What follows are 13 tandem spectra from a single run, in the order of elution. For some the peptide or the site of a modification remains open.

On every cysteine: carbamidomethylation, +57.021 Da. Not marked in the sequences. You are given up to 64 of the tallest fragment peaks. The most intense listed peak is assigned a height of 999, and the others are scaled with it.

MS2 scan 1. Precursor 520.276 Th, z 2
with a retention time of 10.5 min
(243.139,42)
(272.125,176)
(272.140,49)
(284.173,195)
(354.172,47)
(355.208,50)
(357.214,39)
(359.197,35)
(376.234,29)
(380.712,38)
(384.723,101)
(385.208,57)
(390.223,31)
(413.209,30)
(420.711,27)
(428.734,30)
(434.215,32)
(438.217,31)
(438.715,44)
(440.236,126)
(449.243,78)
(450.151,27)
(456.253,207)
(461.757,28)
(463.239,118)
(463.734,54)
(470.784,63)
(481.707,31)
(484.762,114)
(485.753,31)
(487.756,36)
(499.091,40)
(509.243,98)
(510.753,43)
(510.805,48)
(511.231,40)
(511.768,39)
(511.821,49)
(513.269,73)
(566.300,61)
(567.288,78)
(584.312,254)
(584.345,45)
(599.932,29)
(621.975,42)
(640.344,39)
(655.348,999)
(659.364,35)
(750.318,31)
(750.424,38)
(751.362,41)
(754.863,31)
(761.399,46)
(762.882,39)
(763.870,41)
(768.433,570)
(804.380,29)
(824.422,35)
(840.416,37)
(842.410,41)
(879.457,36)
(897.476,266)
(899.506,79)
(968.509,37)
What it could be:
  AAEIAQTAHK, probability 0.99
Monoisotopic mass: 1038.5458 Da
Protein: Fumarate hydratase class II (fumC, A0ABY0LU02)
Precursor neutral mass: 1038.537 Da
Order taken from the database: H9-K10
Peak identities: 272.13 (b3), 284.17 (y2), 355.21 (y3), 357.21 (a4), 384.72 (y7++), 385.21 (b4), 438.22 (b9-H2O++), 438.72 (b9-NH3++), 440.24 (y8-H2O++), 449.24 (y8++), 456.25 (b5), 484.76 (y9++), 511.77 (p-NH3++), 566.30 (b6-H2O), 567.29 (b6-NH3), 584.31 (b6), 655.35 (y6), 750.42 (y7-H2O), 768.43 (y7), 879.46 (y8-H2O), 897.48 (y8), 968.51 (y9)

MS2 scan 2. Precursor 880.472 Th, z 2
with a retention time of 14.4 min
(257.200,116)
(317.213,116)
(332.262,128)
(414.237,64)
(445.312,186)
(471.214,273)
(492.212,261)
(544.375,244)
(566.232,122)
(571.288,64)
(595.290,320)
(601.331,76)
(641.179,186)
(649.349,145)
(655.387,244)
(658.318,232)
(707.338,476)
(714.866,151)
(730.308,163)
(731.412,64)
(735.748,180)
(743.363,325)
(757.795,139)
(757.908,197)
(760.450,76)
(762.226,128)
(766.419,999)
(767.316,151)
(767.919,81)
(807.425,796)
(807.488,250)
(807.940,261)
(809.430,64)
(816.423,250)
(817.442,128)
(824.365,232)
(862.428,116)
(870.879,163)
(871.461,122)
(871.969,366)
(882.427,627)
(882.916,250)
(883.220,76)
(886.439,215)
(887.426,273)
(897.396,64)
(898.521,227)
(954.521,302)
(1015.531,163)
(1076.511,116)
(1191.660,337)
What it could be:
  LDNQVHVGHDTVIGKK, probability 0.99
Monoisotopic mass: 1758.9377 Da
Precursor neutral mass: 1758.929 Da
Order taken from the database: L1-D2, N3-Q4, V5-H6, G8-H9, D10-T11
Peak identities: 445.31 (y4), 471.21 (b4), 544.38 (y5), 658.32 (b12++), 707.34 (b6), 714.87 (b13++), 743.36 (b14++), 757.91 (y14-NH3++), 760.45 (y7), 766.42 (y14++), 807.43 (b15++), 871.46 (p-H2O++), 871.97 (p-NH3++), 954.52 (y9)

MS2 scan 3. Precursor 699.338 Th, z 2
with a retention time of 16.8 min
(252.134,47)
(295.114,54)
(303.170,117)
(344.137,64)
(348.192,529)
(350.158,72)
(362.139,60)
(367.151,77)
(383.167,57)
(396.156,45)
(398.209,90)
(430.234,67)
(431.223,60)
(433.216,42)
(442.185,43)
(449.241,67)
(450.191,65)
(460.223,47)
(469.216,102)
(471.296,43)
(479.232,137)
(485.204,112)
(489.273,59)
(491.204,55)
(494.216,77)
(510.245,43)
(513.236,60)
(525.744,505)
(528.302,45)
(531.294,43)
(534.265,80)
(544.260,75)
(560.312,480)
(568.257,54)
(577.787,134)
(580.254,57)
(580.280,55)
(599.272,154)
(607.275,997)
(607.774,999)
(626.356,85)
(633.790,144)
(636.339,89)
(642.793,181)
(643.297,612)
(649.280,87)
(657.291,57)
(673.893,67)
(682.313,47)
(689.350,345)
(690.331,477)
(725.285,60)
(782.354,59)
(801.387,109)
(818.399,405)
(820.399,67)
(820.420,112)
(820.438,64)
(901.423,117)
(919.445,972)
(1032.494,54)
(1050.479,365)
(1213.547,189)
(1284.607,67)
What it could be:
  LAYMTEEAKEGR, probability 0.99
Monoisotopic mass: 1396.6657 Da
Protein: 1,4-dihydroxy-2-naphthoyl-CoA synthase (menB, A0A444VYV8)
Precursor neutral mass: 1396.661 Da
Order taken from the database: K9-R12
Peak identities: 348.19 (b3), 362.14 (MTE internal), 396.16 (YMT internal), 460.22 (y8++), 479.23 (b4), 489.27 (y4), 510.25 (b9-H2O++), 525.74 (y9++), 560.31 (y5), 580.28 (b5), 607.28 (y10++), 607.77 (y10++ isotope), 633.79 (y11-H2O++), 642.79 (y11++), 689.35 (y6), 690.33 (p-H2O++), 801.39 (y7-NH3), 818.40 (y7), 901.42 (y8-H2O), 919.45 (y8), 1032.49 (y9-H2O), 1050.48 (y9), 1213.55 (y10), 1284.61 (y11)

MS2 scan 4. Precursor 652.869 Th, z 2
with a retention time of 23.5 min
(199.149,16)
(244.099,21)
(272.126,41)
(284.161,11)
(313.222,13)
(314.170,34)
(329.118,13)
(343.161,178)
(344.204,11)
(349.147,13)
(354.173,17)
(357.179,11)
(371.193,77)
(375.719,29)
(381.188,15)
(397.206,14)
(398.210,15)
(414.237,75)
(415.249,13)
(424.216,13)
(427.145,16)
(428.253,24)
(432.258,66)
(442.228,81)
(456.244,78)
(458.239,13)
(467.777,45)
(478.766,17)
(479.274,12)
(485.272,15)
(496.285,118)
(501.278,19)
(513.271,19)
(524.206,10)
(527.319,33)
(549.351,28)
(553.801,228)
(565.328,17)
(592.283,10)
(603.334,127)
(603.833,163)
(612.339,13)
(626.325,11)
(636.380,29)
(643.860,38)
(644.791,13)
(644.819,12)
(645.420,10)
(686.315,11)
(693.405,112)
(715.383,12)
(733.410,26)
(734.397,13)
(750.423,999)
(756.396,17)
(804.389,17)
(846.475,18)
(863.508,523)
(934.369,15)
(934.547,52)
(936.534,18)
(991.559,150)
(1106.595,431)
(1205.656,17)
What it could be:
  VVDGALGGSFVKR, probability 0.99
Monoisotopic mass: 1303.7248 Da
Precursor neutral mass: 1303.723 Da
Order taken from the database: F10-R13
Peak identities: 272.13 (VDG internal), 314.17 (b3), 343.16 (VDGA internal), 357.18 (DGAL internal), 371.19 (b4), 375.72 (y7++), 414.24 (a5), 424.22 (b5-H2O), 432.26 (y8++), 442.23 (b5), 467.78 (y9++), 496.29 (y10++), 549.35 (y4), 553.80 (y11++), 603.33 (y12++), 603.83 (y12++ isotope), 612.34 (b7), 636.38 (y5), 643.86 (p-H2O++), 693.41 (y6), 733.41 (y7-NH3), 750.42 (y7), 756.40 (b9), 846.48 (y8-NH3), 863.51 (y8), 934.55 (y9), 991.56 (y10), 1106.60 (y11), 1205.66 (y12)

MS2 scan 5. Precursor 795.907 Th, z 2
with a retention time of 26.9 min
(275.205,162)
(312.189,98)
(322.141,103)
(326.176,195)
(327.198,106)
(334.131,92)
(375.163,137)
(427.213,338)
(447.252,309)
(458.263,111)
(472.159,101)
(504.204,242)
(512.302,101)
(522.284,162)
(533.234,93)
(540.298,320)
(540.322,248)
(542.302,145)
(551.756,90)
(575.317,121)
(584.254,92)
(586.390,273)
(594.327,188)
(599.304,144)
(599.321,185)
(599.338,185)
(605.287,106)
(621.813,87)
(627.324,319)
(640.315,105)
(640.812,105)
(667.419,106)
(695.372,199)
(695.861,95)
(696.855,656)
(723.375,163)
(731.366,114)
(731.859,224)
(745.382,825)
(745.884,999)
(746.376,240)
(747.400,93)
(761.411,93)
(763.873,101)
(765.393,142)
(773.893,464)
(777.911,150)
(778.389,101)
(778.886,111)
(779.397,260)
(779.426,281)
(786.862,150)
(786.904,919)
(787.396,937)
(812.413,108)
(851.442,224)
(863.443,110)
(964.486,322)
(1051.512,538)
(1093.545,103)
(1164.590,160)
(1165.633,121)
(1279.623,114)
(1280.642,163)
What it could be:
  TPIDLSNAGGAFGDKK, probability 0.99
Monoisotopic mass: 1589.8049 Da
Precursor neutral mass: 1589.799 Da
Order taken from the database: N7-A8, G9-A11, G13-D14
Peak identities: 275.21 (y2), 312.19 (b3), 427.21 (b4), 447.25 (y4), 512.30 (a5), 522.28 (b5-H2O), 540.30 (b5), 594.33 (y5), 599.34 (a6), 627.32 (b6), 640.32 (y13++), 640.81 (y13++ isotope), 696.86 (y14++), 723.38 (b7-H2O), 745.38 (y15++), 745.88 (y15++ isotope), 779.40 (y8), 786.90 (p-H2O++), 787.40 (p-NH3++), 812.41 (b8), 964.49 (y10), 1051.51 (y11), 1164.59 (y12), 1279.62 (y13)

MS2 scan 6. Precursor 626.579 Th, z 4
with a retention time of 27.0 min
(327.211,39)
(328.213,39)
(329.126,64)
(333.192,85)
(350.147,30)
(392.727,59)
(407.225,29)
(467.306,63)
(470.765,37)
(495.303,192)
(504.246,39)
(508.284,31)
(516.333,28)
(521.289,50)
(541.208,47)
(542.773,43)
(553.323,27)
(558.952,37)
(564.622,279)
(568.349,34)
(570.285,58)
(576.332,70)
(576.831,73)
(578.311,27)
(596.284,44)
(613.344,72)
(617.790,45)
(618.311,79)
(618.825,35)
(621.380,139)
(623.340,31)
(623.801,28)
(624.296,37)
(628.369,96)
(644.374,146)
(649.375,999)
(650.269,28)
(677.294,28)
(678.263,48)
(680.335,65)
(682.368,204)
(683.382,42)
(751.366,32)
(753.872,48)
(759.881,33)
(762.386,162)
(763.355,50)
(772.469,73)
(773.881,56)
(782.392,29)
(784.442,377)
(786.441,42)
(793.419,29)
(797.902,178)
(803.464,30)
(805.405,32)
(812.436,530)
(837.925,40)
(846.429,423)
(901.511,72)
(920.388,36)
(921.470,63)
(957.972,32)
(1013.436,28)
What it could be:
  GIRPAPGYPACPDHLEKPTIWK, probability 0.99
Monoisotopic mass: 2502.2842 Da
Precursor neutral mass: 2502.287 Da
Order taken from the database: G1-R3, P4-A5, P6-G7, P12-D13, H14-L15, P18-I20, W21-K22
Peak identities: 327.21 (b3), 329.13 (PAC internal), 333.19 (y2), 350.15 (PDH internal), 467.31 (a5), 495.30 (b5), 508.28 (HLEK internal), 541.21 (PACPD internal), 564.62 (y14+++), 576.33 (y9++), 576.83 (y9++ isotope), 621.38 (a7), 644.37 (y5), 649.38 (b7), 678.26 (PACPDH internal), 682.37 (y11++), 753.87 (y12-NH3++), 762.39 (y12++), 772.47 (y6), 784.44 (a8), 797.90 (y13++), 812.44 (b8), 837.93 (y14-NH3++), 846.43 (y14++), 901.51 (y7)

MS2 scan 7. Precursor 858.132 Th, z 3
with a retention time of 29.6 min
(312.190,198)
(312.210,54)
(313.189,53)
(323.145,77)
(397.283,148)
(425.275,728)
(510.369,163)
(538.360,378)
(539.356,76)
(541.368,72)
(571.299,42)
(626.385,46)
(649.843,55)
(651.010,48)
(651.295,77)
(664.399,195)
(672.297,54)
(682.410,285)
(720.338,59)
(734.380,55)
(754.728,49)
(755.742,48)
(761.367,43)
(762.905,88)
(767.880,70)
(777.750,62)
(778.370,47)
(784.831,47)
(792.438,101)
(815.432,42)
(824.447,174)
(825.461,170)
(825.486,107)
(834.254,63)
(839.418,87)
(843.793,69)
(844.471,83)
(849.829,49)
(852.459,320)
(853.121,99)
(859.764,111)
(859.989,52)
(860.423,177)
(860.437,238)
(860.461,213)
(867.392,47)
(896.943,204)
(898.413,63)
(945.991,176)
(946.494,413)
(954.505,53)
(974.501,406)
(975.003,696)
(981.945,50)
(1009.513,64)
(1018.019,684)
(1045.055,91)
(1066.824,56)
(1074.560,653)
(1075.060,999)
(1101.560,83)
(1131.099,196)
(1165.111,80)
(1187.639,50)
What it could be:
  TPLIISGPVPQGDRHEFNELKPK, probability 0.90
Monoisotopic mass: 2571.3809 Da
Protein: Protein translocase subunit SecA (secA, A0A444W406)
Precursor neutral mass: 2571.374 Da
Order taken from the database: P8-R14, H15-K21, P22-K23
Peak identities: 312.19 (b3), 425.28 (b4), 538.36 (b5), 571.30 (y9++), 664.40 (b7-H2O), 682.41 (b7), 824.45 (y22+++), 839.42 (y14-NH3++), 852.46 (p-NH3+++), 945.99 (y16++), 974.50 (y17++), 975.00 (y17++ isotope), 1009.51 (y18-NH3++), 1018.02 (y18++), 1074.56 (y19++), 1075.06 (y19++ isotope), 1131.10 (y20++), 1165.11 (b21++), 1187.64 (y21++)

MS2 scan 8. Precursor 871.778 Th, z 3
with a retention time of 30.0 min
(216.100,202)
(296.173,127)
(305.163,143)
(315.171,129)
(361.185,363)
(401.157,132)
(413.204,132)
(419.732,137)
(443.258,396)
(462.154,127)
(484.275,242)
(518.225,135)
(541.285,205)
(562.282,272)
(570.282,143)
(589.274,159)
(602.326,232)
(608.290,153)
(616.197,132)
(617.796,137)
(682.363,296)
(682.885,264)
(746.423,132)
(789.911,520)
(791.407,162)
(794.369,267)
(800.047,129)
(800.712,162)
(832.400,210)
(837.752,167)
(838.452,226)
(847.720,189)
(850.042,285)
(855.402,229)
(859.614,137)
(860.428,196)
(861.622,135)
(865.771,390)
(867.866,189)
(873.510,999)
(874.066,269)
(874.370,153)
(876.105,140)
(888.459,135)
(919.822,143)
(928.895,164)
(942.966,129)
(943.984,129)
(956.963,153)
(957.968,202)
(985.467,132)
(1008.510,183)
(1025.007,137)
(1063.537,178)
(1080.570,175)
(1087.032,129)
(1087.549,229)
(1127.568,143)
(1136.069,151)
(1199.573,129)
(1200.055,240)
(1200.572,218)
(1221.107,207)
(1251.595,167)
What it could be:
  KSQVFSTAADSQPSVEIHVLQGER, probability 0.90
Monoisotopic mass: 2612.3194 Da
Protein: Chaperone protein DnaK (dnaK, A0AAC9CWC2)
Precursor neutral mass: 2612.312 Da
Order taken from the database: K1-V4, F5-D10, S11-Q12, P13-V15, E16-I17, L20-Q21, G22-R24
Peak identities: 361.19 (y3), 413.20 (PSVE internal), 419.73 (y7++), 443.26 (b4), 602.33 (y5), 682.36 (y12++), 789.91 (y14++), 838.45 (y7), 865.77 (p-H2O+++), 888.46 (b17++), 956.96 (b18++), 1063.54 (y9-NH3), 1080.57 (y9)

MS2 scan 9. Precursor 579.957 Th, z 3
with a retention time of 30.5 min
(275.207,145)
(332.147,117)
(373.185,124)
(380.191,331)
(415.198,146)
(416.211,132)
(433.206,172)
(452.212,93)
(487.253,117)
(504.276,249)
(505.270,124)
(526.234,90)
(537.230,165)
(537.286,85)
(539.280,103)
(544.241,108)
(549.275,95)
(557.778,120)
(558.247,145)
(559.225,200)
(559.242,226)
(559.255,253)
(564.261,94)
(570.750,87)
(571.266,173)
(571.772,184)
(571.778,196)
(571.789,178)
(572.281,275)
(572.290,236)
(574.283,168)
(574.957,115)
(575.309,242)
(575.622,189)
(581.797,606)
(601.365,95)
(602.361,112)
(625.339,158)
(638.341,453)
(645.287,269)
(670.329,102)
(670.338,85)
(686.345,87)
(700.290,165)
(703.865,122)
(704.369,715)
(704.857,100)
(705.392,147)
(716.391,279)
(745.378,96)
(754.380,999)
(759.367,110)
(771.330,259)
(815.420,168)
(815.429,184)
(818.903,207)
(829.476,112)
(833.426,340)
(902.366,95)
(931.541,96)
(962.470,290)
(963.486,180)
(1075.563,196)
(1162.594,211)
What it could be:
  TETMISLEESINDKK, probability 0.99
Monoisotopic mass: 1736.8502 Da
Precursor neutral mass: 1736.849 Da
Order taken from the database: E9-I11, N12-D13
Peak identities: 275.21 (y2), 332.15 (b3), 487.25 (y4-NH3), 504.28 (y4), 574.28 (p-NH3+++), 581.80 (y10++), 638.34 (y11++), 645.29 (b6-H2O), 703.87 (y12++), 745.38 (y13-H2O++), 754.38 (y13++), 815.43 (y7-H2O), 818.90 (y14++), 833.43 (y7), 962.47 (y8), 1075.56 (y9), 1162.59 (y10)

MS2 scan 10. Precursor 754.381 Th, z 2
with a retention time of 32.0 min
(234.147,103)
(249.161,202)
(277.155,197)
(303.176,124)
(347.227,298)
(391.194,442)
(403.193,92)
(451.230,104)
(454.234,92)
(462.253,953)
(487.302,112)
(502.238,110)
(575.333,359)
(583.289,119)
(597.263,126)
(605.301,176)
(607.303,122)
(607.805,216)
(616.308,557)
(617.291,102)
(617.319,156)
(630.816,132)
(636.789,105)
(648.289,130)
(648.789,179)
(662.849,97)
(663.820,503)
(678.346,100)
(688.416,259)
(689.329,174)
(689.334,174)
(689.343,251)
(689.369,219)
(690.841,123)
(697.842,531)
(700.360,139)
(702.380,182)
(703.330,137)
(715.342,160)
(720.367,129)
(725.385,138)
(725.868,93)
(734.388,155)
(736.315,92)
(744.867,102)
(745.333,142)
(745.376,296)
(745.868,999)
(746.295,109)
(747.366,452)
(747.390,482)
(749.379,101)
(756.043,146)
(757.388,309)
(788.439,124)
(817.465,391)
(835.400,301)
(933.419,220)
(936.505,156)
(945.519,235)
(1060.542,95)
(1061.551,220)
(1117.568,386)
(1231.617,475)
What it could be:
  LYNGDQELIDLSK, probability 0.50
  LYNGDQELIDISK, probability 0.50
Mass alone cannot separate the I and L versions.
Precursor neutral mass: 1506.747 Da
Peak identities (first sequence): 234.15 (y2), 249.16 (a2), 277.16 (b2), 347.23 (y3), 391.19 (b3), 462.25 (y4), 575.33 (y5), 607.30 (y11-H2O++), 607.81 (y11-NH3++), 616.31 (y11++), 688.42 (y6), 689.33 (y12-NH3++), 697.84 (y12++), 745.38 (p-H2O++), 745.87 (p-NH3++), 817.47 (y7), 933.42 (b8), 945.52 (y8), 1060.54 (y9), 1117.57 (y10), 1231.62 (y11)

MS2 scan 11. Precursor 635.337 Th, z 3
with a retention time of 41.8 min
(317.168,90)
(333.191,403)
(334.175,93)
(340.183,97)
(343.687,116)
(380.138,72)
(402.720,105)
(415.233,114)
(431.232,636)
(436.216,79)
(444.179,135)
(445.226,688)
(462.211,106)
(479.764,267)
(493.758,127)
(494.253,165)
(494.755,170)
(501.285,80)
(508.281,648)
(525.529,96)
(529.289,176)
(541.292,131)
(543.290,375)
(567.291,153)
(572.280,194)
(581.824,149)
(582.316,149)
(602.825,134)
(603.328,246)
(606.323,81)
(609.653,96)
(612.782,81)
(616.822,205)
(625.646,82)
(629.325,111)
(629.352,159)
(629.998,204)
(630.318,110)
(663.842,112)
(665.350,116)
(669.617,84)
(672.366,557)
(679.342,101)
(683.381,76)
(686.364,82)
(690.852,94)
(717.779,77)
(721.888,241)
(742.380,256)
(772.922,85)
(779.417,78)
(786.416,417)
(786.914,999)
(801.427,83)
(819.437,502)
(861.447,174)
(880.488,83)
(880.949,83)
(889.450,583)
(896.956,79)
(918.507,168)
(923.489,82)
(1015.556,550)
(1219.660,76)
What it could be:
  RDGDKLGFPVFPLEWK, probability 0.99
Monoisotopic mass: 1902.9992 Da
Precursor neutral mass: 1902.989 Da
Order taken from the database: R1-D4, W15-K16
Peak identities: 333.19 (y2), 334.18 (b6-H2O++), 340.18 (PLE internal), 415.23 (LGFP internal), 444.18 (b4), 445.23 (b8++), 493.76 (b9++), 508.28 (y8++), 543.29 (b10++), 572.28 (b5), 581.82 (y9++), 616.82 (b11++), 629.33 (p-H2O+++), 665.35 (b12++), 672.37 (y5), 721.89 (b13++), 742.38 (b7), 779.42 (y13-H2O++), 786.42 (b14++), 801.43 (y6-H2O), 819.44 (y6), 889.45 (b8), 918.51 (y7), 1015.56 (y8), 1219.66 (y10)

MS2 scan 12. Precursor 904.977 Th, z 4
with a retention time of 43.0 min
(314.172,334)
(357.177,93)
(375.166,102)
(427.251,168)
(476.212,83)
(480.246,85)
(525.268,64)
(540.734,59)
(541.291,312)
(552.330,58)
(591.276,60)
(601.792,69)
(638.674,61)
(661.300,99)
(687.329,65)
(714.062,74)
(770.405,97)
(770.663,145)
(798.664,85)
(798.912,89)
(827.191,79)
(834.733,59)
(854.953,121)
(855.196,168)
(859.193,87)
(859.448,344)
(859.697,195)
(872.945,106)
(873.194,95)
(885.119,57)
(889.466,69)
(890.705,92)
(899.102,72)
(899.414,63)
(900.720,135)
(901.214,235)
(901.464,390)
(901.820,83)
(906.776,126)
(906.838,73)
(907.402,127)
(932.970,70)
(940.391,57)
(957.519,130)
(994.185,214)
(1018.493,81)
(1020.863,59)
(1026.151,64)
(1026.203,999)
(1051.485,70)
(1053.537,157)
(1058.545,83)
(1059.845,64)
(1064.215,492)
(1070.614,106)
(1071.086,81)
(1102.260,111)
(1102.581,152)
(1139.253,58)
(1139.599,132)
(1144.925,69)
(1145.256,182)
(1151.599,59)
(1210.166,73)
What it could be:
  AIEINPNYTNAYLNLAALKLEAEKPIIDEMNK, probability 0.60
Precursor neutral mass: 3615.879 Da
Peak identities: 314.17 (b3), 357.18 (EIN internal), 375.17 (y3-NH3), 427.25 (b4), 476.21 (PNYT internal), 480.25 (y8++), 541.29 (b5), 714.06 (y19+++), 900.72 (p-NH3++++), 1026.20 (y27+++), 1064.22 (y28+++), 1144.93 (y30+++), 1145.26 (y30+++ isotope)

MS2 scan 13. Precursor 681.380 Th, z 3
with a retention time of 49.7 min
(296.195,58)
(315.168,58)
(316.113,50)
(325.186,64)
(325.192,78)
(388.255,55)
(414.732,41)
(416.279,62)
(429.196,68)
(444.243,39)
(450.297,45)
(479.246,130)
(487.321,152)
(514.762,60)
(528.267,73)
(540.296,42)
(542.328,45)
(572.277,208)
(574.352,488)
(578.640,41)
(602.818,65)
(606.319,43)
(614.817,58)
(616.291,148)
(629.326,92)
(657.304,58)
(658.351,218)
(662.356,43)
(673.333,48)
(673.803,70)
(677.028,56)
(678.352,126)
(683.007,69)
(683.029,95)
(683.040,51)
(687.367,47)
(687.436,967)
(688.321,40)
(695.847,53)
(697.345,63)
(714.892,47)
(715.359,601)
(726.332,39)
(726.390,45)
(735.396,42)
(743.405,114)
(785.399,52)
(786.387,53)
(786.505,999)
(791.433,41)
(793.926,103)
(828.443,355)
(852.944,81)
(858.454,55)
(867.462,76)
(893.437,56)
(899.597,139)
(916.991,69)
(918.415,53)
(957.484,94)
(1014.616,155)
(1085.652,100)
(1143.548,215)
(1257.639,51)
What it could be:
  TAKGEEVLEADIVLSAVGIK, probability 0.99
Monoisotopic mass: 2041.1307 Da
Precursor neutral mass: 2041.118 Da
Order taken from the database: T1-E6, A16-K20
Peak identities: 316.11 (GEE internal), 429.20 (LEAD internal), 450.30 (y9++), 479.25 (b9++), 487.32 (y5), 514.76 (b10++), 572.28 (b11++), 574.35 (y6), 616.29 (b6), 678.35 (b13++), 687.37 (a7), 687.44 (y7), 697.35 (b7-H2O), 715.36 (b7), 786.51 (y8), 828.44 (b8), 899.60 (y9), 957.48 (b9), 1014.62 (y10), 1085.65 (y11), 1143.55 (b11)

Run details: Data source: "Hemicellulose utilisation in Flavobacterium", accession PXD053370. The material is from Flavobacterium sp. F52. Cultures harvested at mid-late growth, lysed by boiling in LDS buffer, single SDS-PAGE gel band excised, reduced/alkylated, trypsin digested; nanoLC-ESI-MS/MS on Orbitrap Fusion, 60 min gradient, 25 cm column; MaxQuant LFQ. Proteolysis: trypsin. Spectra were acquired on Orbitrap Fusion.